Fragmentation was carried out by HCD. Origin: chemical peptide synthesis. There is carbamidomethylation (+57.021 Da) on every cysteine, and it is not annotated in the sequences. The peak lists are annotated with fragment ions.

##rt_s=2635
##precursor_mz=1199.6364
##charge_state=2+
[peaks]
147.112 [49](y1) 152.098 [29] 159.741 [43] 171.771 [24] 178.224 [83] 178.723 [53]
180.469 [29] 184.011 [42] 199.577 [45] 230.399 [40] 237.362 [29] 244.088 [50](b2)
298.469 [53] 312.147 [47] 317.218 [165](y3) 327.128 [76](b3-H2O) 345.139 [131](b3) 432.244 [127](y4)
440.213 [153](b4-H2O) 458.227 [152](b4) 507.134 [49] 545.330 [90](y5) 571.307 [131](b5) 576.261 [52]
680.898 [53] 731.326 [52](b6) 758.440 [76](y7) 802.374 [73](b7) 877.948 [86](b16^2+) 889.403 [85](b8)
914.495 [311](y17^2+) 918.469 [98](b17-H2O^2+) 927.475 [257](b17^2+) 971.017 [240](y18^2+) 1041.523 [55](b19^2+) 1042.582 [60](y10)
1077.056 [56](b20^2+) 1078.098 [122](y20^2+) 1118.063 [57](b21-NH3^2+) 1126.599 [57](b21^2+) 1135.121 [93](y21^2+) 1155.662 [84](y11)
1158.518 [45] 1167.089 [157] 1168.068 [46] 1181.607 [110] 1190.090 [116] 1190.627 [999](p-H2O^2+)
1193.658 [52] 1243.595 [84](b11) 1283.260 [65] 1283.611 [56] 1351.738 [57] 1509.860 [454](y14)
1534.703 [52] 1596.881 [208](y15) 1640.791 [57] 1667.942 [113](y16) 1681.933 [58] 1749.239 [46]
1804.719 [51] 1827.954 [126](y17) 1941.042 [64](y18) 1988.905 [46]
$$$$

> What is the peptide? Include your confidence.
{"ENTIICASPKELQGVNVIDAVK": "99%"}